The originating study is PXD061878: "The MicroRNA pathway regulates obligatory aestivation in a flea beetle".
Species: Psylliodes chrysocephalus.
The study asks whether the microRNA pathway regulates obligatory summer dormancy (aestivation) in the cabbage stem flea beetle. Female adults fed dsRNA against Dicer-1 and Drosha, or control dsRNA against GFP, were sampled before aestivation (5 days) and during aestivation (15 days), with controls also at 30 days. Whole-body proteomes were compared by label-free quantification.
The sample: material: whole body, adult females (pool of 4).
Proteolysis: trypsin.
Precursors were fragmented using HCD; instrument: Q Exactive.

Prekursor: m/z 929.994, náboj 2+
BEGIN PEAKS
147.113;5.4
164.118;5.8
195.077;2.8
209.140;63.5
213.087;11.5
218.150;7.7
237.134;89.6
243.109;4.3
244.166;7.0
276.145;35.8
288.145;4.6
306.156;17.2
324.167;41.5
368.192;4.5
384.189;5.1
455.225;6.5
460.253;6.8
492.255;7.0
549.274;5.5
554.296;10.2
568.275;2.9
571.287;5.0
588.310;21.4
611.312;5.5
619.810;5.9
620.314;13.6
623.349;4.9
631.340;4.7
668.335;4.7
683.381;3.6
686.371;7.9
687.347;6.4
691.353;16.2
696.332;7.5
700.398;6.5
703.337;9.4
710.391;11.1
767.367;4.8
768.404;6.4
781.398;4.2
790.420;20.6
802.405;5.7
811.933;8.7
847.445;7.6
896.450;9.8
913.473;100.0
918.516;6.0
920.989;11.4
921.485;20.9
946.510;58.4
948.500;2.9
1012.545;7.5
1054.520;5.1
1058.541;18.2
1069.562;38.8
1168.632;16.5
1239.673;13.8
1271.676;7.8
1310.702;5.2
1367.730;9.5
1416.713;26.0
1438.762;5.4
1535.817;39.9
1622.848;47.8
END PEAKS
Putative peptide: HVSPAGAAVGVPLDQNQAK
Confidence in the match: confident, 98%
Molecular formula: C80H131N25O26
Theoretical neutral mass: 1857.9697 Da
Cleavages seen: 15 of 18
Source protein: Bifunctional purine biosynthesis protein ATIC (PSYICH_LOCUS1701, A0A9P0CFK2)
Position in protein: 269-287
Measured neutral mass: 1857.973 Da
Peak identities:
| m/z | ion |
|---|---|
| 147.113 | y1 |
| 209.140 | a2 |
| 218.150 | y2 |
| 237.134 | b2 |
| 243.109 | int. QN |
| 306.156 | b3-H2O |
| 324.167 | b3 |
| 368.192 | int. PAGAA |
| 460.253 | y4 |
| 492.255 | b5 |
| 549.274 | b6 |
| 568.275 | int. PLDQN |
| 571.287 | y5-NH3 |
| 588.310 | y5 |
| 620.314 | b7 |
| 691.353 | b8 |
| 696.332 | int. PLDQNQ |
| 703.337 | y6 |
| 790.420 | b9 |
| 811.933 | y17++ |
| 847.445 | b10 |
| 896.450 | y8-NH3 |
| 913.473 | y8 |
| 918.516 | a11 |
| 920.989 | parent-H2O++ |
| 921.485 | parent-NH3++ |
| 946.510 | b11 |
| 1012.545 | y9 |
| 1069.562 | y10 |
| 1168.632 | y11 |
| 1239.673 | y12 |
| 1271.676 | b14 |
| 1310.702 | y13 |
| 1367.730 | y14 |
| 1438.762 | y15 |
| 1535.817 | y16 |
| 1622.848 | y17 |